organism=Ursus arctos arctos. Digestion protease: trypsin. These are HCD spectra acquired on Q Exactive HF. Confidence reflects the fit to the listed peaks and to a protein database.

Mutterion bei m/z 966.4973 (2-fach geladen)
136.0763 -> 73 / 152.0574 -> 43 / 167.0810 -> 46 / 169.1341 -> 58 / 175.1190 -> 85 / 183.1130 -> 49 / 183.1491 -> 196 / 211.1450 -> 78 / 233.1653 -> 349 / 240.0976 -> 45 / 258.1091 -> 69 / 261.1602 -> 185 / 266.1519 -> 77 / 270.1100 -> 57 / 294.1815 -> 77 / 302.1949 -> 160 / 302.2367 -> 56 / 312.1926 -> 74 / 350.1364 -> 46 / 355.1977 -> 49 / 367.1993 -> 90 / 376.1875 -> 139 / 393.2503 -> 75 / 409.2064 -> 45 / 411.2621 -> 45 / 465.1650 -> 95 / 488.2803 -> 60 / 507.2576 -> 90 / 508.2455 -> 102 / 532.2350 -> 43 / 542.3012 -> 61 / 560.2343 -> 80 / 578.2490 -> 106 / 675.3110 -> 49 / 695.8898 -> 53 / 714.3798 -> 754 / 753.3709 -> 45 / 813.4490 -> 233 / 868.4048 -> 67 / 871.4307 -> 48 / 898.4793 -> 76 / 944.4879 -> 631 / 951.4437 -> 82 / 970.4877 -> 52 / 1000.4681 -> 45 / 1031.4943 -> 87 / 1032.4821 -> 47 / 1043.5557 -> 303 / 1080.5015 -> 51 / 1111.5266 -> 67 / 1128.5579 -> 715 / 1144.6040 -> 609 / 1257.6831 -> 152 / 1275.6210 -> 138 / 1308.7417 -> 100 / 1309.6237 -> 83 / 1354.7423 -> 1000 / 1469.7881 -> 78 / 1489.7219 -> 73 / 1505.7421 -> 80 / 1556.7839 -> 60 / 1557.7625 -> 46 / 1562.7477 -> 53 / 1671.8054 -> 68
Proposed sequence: LFDSDPITVMVPEVVS(fo)R
Confidence: 0.85
PTMs: formylation on S16
Molecular formula: C86H138N20O28S
Calculated monoisotopic mass: 1930.9710 Da
Mass error: +4.7 ppm
Measured neutral mass: 1930.980 Da
Residues the ladder does not order: L1-F2, S4-D5, P12-E13, V14-S16
Fragment matches: 175.1190 [y1], 488.2803 [y4], 714.3798 [y6], 813.4490 [y7], 944.4879 [y8], 1043.5557 [y9], 1144.6040 [y10], 1257.6831 [y11], 1354.7423 [y12], 261.1602 [b2], 376.1875 [b3], 578.2490 [b5], 560.2343 [b5-H2O], 970.4877 [b9-H2O], 233.1653 [a2], 183.1491 [int. PI-CO], 211.1450 [int. PI], 294.1815 [int. PIT-H2O], 312.1926 [int. PIT], 350.1364 [int. FDS], 411.2621 [int. PITV], 465.1650 [int. FDSD], 542.3012 [int. PITVM]